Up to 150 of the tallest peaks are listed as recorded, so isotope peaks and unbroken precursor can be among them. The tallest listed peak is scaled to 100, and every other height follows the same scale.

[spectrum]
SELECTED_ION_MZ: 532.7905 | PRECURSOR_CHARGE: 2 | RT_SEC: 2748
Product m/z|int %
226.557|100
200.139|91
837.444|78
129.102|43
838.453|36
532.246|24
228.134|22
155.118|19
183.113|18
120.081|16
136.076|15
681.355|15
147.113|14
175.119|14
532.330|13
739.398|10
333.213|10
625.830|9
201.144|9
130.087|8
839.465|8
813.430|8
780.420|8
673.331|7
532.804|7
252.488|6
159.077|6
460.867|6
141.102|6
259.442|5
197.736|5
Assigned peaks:
147.113,y1
333.213,y3
681.355,y6
780.420,y7
837.444,y8
228.134,b2
129.102,y1-H2O
130.087,y1-NH3
200.139,a2
120.081,immonium F
201.144,a2 iso1
838.453,y8 iso1
Match: NIGVSNFSVK - near certain
PTMs: none; Chemical formula: C47H77N13O15; Calculated mass: 1063.5662 Da; Share of listed intensity explained: 55%; Backbone bonds with an ion: 5 of 9; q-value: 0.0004; Measured neutral mass: 1063.566 Da; Residues whose order the peaks leave open: N1-I2, S5-F7, S8-V9

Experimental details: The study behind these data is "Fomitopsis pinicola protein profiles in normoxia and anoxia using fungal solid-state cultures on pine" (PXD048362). organism=Fomitopsis pinicola. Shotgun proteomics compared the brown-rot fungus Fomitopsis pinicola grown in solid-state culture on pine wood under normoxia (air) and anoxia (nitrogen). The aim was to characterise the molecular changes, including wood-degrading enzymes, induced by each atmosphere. Protein digestion was performed with trypsin. The instrument used was Orbitrap Exploris 480.